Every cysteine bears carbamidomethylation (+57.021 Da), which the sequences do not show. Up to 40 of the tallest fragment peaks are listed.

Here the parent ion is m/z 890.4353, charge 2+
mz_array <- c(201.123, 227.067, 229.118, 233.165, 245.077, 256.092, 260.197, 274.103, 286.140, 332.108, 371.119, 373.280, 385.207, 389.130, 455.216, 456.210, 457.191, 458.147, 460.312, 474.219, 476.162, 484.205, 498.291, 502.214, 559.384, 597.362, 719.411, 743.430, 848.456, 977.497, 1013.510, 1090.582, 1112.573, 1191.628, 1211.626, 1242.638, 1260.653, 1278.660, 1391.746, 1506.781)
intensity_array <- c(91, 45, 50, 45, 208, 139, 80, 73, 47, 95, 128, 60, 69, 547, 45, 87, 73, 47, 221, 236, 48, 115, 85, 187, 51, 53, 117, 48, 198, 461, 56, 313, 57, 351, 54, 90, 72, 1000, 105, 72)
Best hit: GSEDISTLEECVSLLK, 0.99
Modifications: only the fixed ones
Precursor error: -2.7 ppm
Matched intensity: 85%
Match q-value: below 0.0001
Protein: 2-acylglycerophosphoethanolamine acyltransferase (aas, O67841)
Location: 93-108
Residues whose order the peaks leave open: G1-E3, L15-K16
Annotated peaks: 201.123 -> internal IS, 227.067 -> internal ED-H2O, 229.118 -> internal DI, 245.077 -> internal ED, 256.092 -> b3-H2O, 260.197 -> y2, 274.103 -> b3, 332.108 -> internal SED, 371.119 -> b4-H2O, 373.280 -> y3, 389.130 -> b4, 460.312 -> y4, 474.219 -> a5, 484.205 -> b5-H2O, 502.214 -> b5, 559.384 -> y5, 719.411 -> y6, 848.456 -> y7, 977.497 -> y8, 1090.582 -> y9, 1191.628 -> y10, 1260.653 -> y11-H2O, 1278.660 -> y11, 1391.746 -> y12, 1506.781 -> y13

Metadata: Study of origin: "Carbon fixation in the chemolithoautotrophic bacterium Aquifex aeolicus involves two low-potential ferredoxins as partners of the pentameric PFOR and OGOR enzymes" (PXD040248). Taxonomy: Aquifex aeolicus. Conditions of this sample: strain: VF5; material: cells; medium: SME mineral medium with thiosulfate under H2/CO2; time: late exponential phase; extract: total protein extract (5% SDS), S-Trap digestion. The proteins underwent trypsin digestion. Precursors were fragmented using HCD; instrument: Q Exactive.